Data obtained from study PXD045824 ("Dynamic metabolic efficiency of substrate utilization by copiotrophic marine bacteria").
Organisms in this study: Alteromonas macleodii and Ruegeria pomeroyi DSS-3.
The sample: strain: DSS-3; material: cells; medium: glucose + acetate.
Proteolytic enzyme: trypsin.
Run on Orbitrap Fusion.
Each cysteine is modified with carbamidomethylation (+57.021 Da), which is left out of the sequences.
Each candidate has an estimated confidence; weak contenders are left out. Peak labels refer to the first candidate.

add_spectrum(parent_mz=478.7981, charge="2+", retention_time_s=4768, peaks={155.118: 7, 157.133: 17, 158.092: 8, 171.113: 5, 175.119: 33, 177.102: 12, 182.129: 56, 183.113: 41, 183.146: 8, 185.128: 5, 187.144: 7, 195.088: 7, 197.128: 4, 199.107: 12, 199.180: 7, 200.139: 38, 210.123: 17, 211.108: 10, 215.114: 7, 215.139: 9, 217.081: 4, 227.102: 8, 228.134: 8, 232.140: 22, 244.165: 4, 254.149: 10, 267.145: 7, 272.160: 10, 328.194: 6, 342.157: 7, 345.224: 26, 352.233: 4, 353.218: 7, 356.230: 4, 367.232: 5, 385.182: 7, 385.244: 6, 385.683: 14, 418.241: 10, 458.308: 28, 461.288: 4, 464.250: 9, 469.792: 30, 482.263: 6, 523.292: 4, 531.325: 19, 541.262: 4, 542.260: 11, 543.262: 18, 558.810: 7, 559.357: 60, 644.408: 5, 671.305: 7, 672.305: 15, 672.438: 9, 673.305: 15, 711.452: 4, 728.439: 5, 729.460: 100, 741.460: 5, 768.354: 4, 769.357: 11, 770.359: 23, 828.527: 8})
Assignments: 175.119 is y1; 232.140 is y2; 345.224 is y3; 458.308 is y4; 559.357 is y5; 672.438 is y6; 729.460 is y7; 828.527 is y8; 228.134 is b2; 158.092 is y1-NH3; 215.114 is y2-NH3; 328.194 is y3-NH3; 711.452 is y7-H2O; 356.230 is y7-H2O²⁺; 210.123 is b2-H2O; 211.108 is b2-NH3; 267.145 is b3-H2O; 482.263 is b5-NH3; 200.139 is a2; 469.792 is p-H2O²⁺; 171.113 is internal GL; 187.144 is internal LT-CO; 197.128 is internal LT-H2O; 215.139 is internal LT; 254.149 is internal GLT-H2O; 272.160 is internal GLT; 385.244 is internal GLTL
Best hit: QVGLTLIGR, probability 99%
Mods: none; Molecular formula: C42H77N13O12; Precursor mass error: +0.2 ppm; Cleavages seen: 8 of 8; Source protein: Sulfur carrier protein FdhD (fdhD, Q5LX92); Protein's organism: Ruegeria pomeroyi
Likely interfering peptide: GHFPVGTPILTAAR, charge 3, m/z 479.61; its peaks: 195.088 is b2; 342.157 is b3; 418.241 is y4; 531.325 is y5; 644.408 is y6; 741.460 is y7